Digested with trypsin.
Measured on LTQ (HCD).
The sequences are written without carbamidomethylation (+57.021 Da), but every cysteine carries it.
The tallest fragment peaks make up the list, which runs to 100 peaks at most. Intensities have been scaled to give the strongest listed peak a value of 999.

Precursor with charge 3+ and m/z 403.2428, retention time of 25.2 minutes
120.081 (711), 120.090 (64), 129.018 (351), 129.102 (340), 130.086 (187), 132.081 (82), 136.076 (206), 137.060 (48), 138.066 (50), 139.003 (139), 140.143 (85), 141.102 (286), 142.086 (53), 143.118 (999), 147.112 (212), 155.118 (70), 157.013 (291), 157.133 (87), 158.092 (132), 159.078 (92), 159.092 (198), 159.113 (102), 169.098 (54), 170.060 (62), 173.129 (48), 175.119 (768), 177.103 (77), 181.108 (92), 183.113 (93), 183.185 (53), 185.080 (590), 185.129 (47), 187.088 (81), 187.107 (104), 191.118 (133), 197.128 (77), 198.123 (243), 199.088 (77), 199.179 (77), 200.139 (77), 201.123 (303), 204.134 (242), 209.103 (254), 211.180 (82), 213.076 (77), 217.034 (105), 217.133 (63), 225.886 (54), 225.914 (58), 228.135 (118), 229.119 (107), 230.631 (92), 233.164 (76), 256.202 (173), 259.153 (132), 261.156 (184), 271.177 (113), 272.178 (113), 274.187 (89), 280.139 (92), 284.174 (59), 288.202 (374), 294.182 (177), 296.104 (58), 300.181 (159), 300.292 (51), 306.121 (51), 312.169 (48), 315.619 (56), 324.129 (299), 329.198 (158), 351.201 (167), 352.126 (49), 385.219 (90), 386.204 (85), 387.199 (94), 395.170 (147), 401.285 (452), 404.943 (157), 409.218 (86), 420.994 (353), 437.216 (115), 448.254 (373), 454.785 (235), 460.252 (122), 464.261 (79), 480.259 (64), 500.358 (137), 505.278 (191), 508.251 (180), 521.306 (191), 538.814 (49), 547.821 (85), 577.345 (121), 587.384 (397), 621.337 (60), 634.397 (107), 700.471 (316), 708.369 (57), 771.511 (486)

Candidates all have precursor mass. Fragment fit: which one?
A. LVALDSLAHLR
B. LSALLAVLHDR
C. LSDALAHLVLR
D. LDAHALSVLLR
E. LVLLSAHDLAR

Option: D; peptide: LDAHALSVLLR. b and y ions matched to peaks: 3 for A, 3 for B, 6 for C, 14 for D and 2 for E.

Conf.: confident
Assigned peaks: 175.119: y1; 771.511: y7; 401.285: y3; 587.384: y5; 288.202: y2; 700.471: y6; 201.123: a2; 324.129: int DAH; 454.785: y8(2+); 508.251: b5; 395.170: int DAHA; 500.358: y4; 158.092: y1-NH3; 437.216: b4; 271.177: y2-NH3; 229.119: b2; 280.139: int AHA; 409.218: a4; 547.821: y10(2+); 480.259: a5; 621.337: b6; 708.369: b7; 538.814: y10-H2O(2+)